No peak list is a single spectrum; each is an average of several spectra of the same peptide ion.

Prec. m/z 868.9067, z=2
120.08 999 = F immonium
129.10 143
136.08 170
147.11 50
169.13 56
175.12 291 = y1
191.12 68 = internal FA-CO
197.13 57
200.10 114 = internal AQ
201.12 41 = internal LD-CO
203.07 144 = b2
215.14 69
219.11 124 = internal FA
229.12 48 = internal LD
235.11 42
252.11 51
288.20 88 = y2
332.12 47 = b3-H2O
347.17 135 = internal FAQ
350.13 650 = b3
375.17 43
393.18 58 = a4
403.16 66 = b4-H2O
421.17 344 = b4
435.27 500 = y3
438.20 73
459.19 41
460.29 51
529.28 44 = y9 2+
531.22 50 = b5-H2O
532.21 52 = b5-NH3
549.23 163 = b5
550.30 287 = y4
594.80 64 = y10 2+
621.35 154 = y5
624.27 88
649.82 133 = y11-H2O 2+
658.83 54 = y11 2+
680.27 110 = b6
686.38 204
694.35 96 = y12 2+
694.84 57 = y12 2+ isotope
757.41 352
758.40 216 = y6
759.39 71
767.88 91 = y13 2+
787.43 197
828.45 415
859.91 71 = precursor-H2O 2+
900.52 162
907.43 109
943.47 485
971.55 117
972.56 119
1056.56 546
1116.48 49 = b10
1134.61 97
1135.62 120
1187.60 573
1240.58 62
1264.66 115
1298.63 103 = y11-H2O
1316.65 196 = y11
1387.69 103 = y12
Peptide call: SDFAQMLDAHAN[+0.9840]FLR (98%)
PTMs: deamidation on N12
Elemental formula: C76H113N21O24S
Monoisotopic mass: 1735.7988 Da
Share of listed intensity explained: 55%
From protein: Peptidoglycan-associated lipoprotein (pal, P0A912)
Organism: Escherichia coli
Order not fixed by the main ion series: S1-D2, L7-A9

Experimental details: Sample origin: Escherichia coli. The spectra were recorded with HCD fragmentation.